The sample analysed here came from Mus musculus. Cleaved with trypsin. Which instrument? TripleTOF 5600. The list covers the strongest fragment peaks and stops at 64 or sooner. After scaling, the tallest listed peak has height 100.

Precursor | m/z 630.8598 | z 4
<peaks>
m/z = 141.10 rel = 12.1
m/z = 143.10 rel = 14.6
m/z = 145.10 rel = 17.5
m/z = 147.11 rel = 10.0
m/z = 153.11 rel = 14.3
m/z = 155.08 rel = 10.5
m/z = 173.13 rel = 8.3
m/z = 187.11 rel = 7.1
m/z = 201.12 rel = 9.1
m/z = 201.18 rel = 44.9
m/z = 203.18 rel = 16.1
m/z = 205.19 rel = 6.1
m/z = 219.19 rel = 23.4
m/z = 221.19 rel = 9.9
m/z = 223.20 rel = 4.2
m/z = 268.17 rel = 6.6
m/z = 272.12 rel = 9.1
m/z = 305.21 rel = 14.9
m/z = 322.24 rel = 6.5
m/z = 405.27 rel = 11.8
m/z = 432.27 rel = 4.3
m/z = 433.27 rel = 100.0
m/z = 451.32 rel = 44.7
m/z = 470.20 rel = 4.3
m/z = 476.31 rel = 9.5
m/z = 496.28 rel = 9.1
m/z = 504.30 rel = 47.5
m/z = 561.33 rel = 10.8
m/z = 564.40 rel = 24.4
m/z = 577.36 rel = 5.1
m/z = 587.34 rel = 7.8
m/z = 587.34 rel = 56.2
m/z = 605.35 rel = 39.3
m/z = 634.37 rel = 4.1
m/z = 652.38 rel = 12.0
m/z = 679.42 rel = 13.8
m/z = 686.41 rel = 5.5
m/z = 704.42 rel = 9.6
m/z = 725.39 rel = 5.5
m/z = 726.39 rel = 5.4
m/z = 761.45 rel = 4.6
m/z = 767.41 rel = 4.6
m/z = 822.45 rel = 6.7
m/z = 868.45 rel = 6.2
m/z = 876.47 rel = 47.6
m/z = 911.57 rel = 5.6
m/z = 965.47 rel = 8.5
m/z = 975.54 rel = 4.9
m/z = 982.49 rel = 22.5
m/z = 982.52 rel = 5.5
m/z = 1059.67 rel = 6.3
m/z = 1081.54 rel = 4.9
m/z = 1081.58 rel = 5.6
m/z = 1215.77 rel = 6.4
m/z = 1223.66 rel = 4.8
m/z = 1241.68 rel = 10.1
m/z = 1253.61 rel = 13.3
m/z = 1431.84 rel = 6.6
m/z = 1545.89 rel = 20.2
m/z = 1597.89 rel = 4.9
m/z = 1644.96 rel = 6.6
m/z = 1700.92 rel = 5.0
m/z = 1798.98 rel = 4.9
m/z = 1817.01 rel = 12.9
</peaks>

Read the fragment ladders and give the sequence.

The 4+ precursor at m/z 630.8598 corresponds to a neutral mass of 2519.410 Da.

y series, reading in from the C-terminus, initial value water plus a proton (19.018):
y1 451.32: +432.30 = K(+304.21)
y2 564.40: +113.08 = L/I
y3 679.42: +115.02 = D
y ion 1059.67: +380.25 = a gap that this step does not resolve
y ion 1215.77: +156.10 = R
y ion 1431.84: +216.07 = possibly D + T, or E + S
y ion 1545.89: +114.05 = N
y ion 1644.96: +99.07 = V
y ion 1817.01: +172.05 = possibly D + G
Last y -> MH+ (whole peptide): 703.41 = a gap that this step does not resolve

Starting from a proton (1.007), the b series reads from the N-terminus:
b1 433.27: +432.26 = Q with the terminal +304.21
b2 504.30: +71.03 = A
b3 605.35: +101.05 = T
b4 704.42: +99.07 = V
b5 761.45: +57.03 = G
b6 876.47: +115.02 = D
b7 975.54: +99.07 = V

Result: (itraq8)-QATVGDVN(216.07 Da)R(380.25 Da)DLK(itraq8), incomplete where a mass is shown. Mass does not tell L from I, so L stands for either.

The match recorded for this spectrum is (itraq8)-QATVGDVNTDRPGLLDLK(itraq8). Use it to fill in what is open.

- TD: calculated 216.075, observed 216.07
- PGLL: calculated 380.242, observed 380.25
The peptide's calculated mass is 2519.417 Da.

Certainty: 0.99
Fragment assignments:
  433.27 b1
  587.34 b3-18
  876.47 b6
  504.30 b2
  451.32 y1
  605.35 b3
  564.40 y2
  1545.89 y11
  305.21 whole tag
  679.42 y3
  1817.01 y14
  405.27 a1
  155.08 int(PG)
  704.42 b4
  476.31 a2
  201.12 int(TV)
  496.28 int(PGLLD)
  272.12 int(VGD)
  173.13 int(TV-28)
  587.34 y13^3
  1431.84 y10
  268.17 int(PGL)
  1644.96 y12
  1215.77 y8
  1059.67 y7
  686.41 b4-18
  577.36 a3
  1798.98 y14-18
  975.54 b7
  761.45 b5